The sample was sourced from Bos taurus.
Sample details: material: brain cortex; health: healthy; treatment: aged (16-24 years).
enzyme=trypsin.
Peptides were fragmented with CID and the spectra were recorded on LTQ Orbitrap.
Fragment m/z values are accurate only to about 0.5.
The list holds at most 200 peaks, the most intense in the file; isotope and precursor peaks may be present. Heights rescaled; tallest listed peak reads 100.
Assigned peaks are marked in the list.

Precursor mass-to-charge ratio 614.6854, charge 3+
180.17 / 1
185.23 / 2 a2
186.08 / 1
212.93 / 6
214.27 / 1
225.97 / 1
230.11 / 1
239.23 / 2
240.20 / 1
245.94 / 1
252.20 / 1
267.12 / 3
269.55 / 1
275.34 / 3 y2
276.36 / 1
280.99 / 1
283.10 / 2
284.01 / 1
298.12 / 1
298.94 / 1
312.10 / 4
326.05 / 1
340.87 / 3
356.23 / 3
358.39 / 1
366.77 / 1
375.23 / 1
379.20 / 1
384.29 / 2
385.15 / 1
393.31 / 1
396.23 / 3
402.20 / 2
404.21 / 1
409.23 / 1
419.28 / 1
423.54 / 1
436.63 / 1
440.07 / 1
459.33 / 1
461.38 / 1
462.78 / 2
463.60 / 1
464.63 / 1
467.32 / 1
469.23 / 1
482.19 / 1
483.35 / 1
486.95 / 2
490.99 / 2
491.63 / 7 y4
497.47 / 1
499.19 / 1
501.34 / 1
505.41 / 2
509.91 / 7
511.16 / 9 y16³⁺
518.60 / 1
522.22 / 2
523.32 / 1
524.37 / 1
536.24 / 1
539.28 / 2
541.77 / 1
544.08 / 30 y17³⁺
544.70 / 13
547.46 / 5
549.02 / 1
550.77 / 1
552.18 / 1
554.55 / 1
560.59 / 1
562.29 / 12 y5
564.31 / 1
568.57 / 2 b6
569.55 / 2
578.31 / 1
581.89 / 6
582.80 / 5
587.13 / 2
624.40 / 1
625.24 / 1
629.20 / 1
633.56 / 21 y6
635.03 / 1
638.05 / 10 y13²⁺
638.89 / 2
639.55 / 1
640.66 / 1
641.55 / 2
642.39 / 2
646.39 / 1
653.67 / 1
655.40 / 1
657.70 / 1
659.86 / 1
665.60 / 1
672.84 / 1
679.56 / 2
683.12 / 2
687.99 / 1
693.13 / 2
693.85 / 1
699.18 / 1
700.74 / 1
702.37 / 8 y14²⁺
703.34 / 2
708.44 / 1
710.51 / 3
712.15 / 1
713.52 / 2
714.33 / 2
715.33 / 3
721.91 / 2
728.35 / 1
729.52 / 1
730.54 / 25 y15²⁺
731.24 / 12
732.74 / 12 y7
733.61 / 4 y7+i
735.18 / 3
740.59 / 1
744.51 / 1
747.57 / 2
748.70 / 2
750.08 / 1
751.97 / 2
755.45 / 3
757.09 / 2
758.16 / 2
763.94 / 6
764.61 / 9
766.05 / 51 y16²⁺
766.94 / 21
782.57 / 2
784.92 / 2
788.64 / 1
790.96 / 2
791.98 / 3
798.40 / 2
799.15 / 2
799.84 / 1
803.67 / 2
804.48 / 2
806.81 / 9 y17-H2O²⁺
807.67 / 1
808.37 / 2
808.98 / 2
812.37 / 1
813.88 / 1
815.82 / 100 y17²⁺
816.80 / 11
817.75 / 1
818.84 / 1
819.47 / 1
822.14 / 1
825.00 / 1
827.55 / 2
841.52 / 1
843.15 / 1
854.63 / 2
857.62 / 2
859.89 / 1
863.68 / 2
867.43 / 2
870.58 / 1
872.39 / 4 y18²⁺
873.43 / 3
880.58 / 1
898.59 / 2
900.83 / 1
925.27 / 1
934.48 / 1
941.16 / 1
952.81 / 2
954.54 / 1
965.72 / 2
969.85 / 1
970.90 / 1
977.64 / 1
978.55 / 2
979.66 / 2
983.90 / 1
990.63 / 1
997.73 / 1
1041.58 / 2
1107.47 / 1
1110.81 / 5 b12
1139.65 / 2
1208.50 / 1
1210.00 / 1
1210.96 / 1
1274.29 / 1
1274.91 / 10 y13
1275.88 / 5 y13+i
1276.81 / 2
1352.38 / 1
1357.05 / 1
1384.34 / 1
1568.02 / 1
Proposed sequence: VLVAGKPAESSAVAASEKK
Confidence in the match: 99%
Next best: none found
Mods: none | Chemical formula: C80H140N22O27 | Calculated monoisotopic mass: 1841.0258 Da | Intensity explained: 49% | Bonds covered: 11 of 18 | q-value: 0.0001 | Protein match: NADH dehydrogenase [ubiquinone] 1 alpha subcomplex subunit 7 (NDUFA7, Q05752) | Neutral mass: 1841.034 Da | Order not shown by the fragments: P7-A12, S16-E17